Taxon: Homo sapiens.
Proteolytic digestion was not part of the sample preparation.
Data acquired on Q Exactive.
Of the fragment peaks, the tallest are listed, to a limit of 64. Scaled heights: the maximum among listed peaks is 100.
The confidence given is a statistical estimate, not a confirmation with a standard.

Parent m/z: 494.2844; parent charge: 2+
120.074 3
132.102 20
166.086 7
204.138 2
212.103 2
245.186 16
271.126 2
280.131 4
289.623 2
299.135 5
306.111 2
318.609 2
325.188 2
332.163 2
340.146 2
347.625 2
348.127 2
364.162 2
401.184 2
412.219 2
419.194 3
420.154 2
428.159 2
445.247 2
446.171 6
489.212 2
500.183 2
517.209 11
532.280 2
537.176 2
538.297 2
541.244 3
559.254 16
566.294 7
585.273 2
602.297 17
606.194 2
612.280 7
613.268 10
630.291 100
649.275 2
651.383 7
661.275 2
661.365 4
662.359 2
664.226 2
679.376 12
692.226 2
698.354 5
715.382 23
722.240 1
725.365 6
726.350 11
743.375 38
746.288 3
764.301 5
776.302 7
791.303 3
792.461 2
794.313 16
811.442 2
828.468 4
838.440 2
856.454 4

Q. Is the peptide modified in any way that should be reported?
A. Yes, list oxidation on M5.

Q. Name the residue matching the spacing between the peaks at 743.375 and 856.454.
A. gap=113.079; residue=leucine or isoleucine (L/I); residue mass=113.084

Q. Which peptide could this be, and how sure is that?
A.
#1 LPNSM(+15.99)ALLL	95%

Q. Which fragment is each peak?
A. 132.102 [y1] | 245.186 [y2] | 325.188 [b3] | 412.219 [b4] | 559.254 [b5] | 630.291 [b6] | 743.375 [b7] | 856.454 [b8] | 541.244 [b5-H2O] | 566.294 [b6-CH4SO] | 612.280 [b6-H2O] | 613.268 [b6-NH3] | 679.376 [b7-CH4SO] | 725.365 [b7-H2O] | 726.350 [b7-NH3] | 792.461 [b8-CH4SO] | 602.297 [a6] | 715.382 [a7] | 828.468 [a8] | 212.103 [int. PN] | 299.135 [int. PNS] | 306.111 [int. SM(+15.99)A] | 332.163 [int. M(+15.99)AL] | 419.194 [int. SM(+15.99)AL] | 420.154 [int. NSM(+15.99)A] | 445.247 [int. M(+15.99)ALL] | 446.171 [int. PNSM(+15.99)] | 517.209 [int. PNSM(+15.99)A]

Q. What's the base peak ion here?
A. The identity of the m/z 630.291 peak is b6: the first 6 residues (LPNSMA), charge 1+.

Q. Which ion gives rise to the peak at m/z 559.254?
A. m/z 559.254 is due to b5, that is, the first 5 residues (LPNSM), charge 1+.

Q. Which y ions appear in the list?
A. y1 and y2.

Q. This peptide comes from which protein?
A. Focadhesin (FOCAD, Q5VW36), residues 1733 to 1741.